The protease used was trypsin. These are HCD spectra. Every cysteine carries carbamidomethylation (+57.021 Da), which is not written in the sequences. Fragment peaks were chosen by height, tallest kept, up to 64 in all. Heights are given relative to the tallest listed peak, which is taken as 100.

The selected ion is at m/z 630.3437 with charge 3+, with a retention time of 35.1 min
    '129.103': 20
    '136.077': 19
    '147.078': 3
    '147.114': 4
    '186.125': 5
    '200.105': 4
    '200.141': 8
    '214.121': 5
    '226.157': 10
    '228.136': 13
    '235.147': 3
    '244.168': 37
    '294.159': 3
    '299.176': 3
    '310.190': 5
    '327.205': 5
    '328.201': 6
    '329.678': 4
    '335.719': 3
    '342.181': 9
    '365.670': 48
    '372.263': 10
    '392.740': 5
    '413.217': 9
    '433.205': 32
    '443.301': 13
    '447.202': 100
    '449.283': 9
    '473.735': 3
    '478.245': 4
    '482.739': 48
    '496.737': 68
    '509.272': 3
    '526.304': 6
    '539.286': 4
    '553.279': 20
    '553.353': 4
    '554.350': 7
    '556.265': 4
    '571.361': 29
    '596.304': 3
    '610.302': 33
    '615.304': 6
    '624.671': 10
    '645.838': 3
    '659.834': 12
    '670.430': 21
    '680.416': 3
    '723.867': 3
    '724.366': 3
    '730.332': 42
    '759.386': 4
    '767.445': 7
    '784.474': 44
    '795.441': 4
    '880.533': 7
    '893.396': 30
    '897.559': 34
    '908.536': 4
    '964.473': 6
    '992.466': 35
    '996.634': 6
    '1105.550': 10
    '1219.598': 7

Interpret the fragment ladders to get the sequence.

The precursor appears at m/z 630.3437 with charge 3+; its neutral mass is 1888.009 Da.

y ions in order from the C-terminus, measured from water plus a proton (19.018):
y1 147.114: +128.096 = K
y2 244.168: +97.054 = P
y3 372.263: +128.095 = K
y4 443.301: +71.038 = A
y5 571.361: +128.060 = Q
y6 670.430: +99.069 = V
y7 784.474: +114.044 = N
y8 897.559: +113.085 = L/I
y9 996.634: +99.075 = V
Last y ion to whole peptide (MH+): 892.38 = a gap, not read here

In the b series, reading runs from the N-terminus and begins at a proton (1.007):
b? 478.245: +477.238 = a gap, not read here
b? 615.304: +137.059 = H
b? 730.332: +115.028 = D
b? 893.396: +163.064 = Y
b? 992.466: +99.070 = V
b? 1105.550: +113.084 = L/I
b? 1219.598: +114.048 = N

Together the steps give [477.238]HDYVLNVQAKPK, with each open stretch written as its mass. I and L are not distinguished.

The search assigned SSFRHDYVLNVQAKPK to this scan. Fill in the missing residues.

- SSFR: calculated 477.234, observed 477.238
Whole peptide: calculated 1887.996 Da, measured 1888.009.

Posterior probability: 99%
Assignments:
129.103	y(1)-18
136.077	immonium Y
147.078	a(2)
147.114	y(1)
186.125	int NV-28
200.105	int QA
200.141	int AK
214.121	int NV
226.157	y(2)-18
228.136	int LN
244.168	y(2)
299.176	int VQA
327.205	y(6)-17^2
328.201	int QAK
335.719	y(6)^2
342.181	int NVQ
365.670	b(6)^2
372.263	y(3)
392.740	y(7)^2
413.217	int NVQA
443.301	y(4)
447.202	b(7)^2
449.283	y(8)^2
478.245	b(4)
496.737	b(8)^2
553.279	b(9)^2
556.265	int FRHD
571.361	y(5)
610.302	b(10)^2
615.304	b(5)
624.671	prec-17^3
659.834	b(11)^2
670.430	y(6)
723.867	b(12)^2
724.366	b(12)^2 M+1
730.332	b(6)
759.386	b(13)^2
767.445	y(7)-17
784.474	y(7)
880.533	y(8)-17
893.396	b(7)
897.559	y(8)
964.473	a(8)
992.466	b(8)
996.634	y(9)
1105.550	b(9)
1219.598	b(10)